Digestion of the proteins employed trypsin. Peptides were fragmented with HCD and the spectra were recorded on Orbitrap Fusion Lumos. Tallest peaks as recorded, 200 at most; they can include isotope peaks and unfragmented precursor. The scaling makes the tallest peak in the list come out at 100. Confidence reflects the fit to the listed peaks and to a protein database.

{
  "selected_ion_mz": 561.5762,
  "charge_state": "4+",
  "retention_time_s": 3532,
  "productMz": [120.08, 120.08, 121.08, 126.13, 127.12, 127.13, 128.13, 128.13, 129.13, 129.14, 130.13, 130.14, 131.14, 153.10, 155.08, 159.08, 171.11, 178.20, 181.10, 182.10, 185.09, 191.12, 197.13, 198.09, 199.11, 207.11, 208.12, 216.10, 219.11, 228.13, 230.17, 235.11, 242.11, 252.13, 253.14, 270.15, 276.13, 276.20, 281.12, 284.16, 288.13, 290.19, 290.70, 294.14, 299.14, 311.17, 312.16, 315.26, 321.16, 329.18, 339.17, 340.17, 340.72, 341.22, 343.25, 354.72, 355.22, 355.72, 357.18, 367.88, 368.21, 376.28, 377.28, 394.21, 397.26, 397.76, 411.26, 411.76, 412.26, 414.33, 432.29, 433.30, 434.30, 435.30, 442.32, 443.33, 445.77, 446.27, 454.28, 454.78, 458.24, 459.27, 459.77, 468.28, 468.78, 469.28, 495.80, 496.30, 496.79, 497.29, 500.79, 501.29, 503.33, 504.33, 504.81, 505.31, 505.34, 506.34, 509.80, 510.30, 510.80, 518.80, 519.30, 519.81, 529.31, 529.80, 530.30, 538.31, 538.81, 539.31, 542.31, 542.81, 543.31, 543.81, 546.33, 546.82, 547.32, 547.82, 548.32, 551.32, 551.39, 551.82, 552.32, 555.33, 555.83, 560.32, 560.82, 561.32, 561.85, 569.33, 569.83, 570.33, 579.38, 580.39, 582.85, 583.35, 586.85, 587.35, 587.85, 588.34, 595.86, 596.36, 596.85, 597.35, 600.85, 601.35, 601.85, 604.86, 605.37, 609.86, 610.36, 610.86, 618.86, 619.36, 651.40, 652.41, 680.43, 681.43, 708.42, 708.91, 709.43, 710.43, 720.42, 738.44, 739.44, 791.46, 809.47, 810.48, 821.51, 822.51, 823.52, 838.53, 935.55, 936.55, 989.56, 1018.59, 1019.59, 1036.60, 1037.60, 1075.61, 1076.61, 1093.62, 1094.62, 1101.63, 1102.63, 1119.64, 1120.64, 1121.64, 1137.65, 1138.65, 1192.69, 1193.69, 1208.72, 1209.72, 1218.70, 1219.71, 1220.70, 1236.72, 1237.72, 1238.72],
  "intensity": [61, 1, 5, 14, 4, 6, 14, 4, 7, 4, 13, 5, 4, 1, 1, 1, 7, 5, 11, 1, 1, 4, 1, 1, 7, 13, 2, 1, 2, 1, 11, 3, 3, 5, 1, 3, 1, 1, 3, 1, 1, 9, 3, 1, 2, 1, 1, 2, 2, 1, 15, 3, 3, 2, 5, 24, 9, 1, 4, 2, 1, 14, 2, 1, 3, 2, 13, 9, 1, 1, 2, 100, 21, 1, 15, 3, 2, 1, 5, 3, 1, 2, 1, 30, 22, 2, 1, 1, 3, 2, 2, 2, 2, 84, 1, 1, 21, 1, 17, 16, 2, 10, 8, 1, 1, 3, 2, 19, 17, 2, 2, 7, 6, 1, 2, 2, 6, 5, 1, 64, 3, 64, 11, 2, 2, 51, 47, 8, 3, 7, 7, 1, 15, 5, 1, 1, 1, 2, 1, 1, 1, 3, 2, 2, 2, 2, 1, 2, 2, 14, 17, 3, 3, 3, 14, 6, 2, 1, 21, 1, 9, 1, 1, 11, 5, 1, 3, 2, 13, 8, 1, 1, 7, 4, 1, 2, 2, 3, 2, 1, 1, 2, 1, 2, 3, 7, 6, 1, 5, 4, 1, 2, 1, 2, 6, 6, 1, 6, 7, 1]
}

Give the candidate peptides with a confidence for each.
(+229.16)-IVHELNTTVPTASFAGK(+229.16)
How sure: high, 99%

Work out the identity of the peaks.
376.28 [y1 +K(+229.16)], 433.30 [y2 +G], 504.33 [y3 +A], 651.40 [y4 +F], 738.44 [y5 +S], 809.47 [y6 +A], 343.25 [b1 +(+229.16)-I], 442.32 [b2 +V], 579.38 [b3 +H], 290.19 [b3^2], 708.42 [b4 +E], 354.72 [b4^2], 821.51 [b5 +L], 411.26 [b5^2], 935.55 [b6 +N], 468.28 [b6^2], 1036.60 [b7 +T], 518.80 [b7^2], 1137.65 [b8 +T], 569.33 [b8^2], 1236.72 [b9 +V], 618.86 [b9^2], 720.42 [y5-H2O], 791.46 [y6-H2O], 989.56 [y8-H2O], 459.27 [b6-H2O^2], 1018.59 [b7-H2O], 509.80 [b7-H2O^2], 1119.64 [b8-H2O], 1218.70 [b9-H2O], 609.86 [b9-H2O^2], 708.91 [b11-H2O^2], 315.26 [a1], 414.33 [a2], 551.39 [a3], 680.43 [a4], 1208.72 [a9], 159.08 [int. AS], 171.11 [int. PT-CO], 181.10 [int. PT-H2O], 191.12 [int. FA-CO], 197.13 [int. VP], 198.09 [int. NT-H2O], 199.11 [int. PT], 207.11 [int. SF-CO], 216.10 [int. NT], 219.11 [int. FA], 228.13 [int. LN], 235.11 [int. SF], 252.13 [int. PTA-H2O], 270.15 [int. PTA], 276.13 [int. FAG], 311.17 [int. LNT-H2O], 329.18 [int. LNT], 339.17 [int. ELN-H2O], 357.18 [int. ELN], 120.08 [imm F], 230.17 [intact tag], 126.13 [reporter], 127.12 [reporter], 127.13 [reporter], 128.13 [reporter], 128.13 [reporter], 129.13 [reporter], 129.14 [reporter], 130.13 [reporter], 130.14 [reporter], 131.14 [reporter], 121.08 [imm F+i], 182.10 [int. PT-H2O+i], 208.12 [int. SF-CO+i], 253.14 [int. PTA-H2O+i], 290.70 [b3^2+i], 340.17 [int. ELN-H2O+i], 355.22 [b4^2+i], 355.72 [b4^2+2i], 377.28 [y1+i], 411.76 [b5^2+i], 412.26 [b5^2+2i], 434.30 [y2+i], 435.30 [y2+2i], 443.33 [b2+i], 459.77 [b6-H2O^2+i], 468.78 [b6^2+i], 469.28 [b6^2+2i], 505.34 [y3+i], 506.34 [y3+2i], 510.30 [b7-H2O^2+i], 510.80 [b7-H2O^2+2i], 519.30 [b7^2+i], 519.81 [b7^2+2i], 569.83 [b8^2+i], 570.33 [b8^2+2i], 580.39 [b3+i], 610.36 [b9-H2O^2+i], 610.86 [b9-H2O^2+2i], 619.36 [b9^2+i], 652.41 [y4+i], 681.43 [a4+i], 709.43 [b4+i], 710.43 [b4+2i], 739.44 [y5+i], 810.48 [y6+i], 822.51 [b5+i], 823.52 [b5+2i], 936.55 [b6+i], 1019.59 [b7-H2O+i], 1037.60 [b7+i], 1120.64 [b8-H2O+i], 1121.64 [b8-H2O+2i], 1138.65 [b8+i], 1209.72 [a9+i], 1219.71 [b9-H2O+i], 1220.70 [b9-H2O+2i], 1237.72 [b9+i], 1238.72 [b9+2i]

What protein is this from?
Protein MIX23 (Mix23, Q8R3Q6), residues 30 to 46.

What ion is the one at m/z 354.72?
Ion: b4^2. m/z: 354.72. Corresponds to the first 4 residues (IVHE), charge 2+.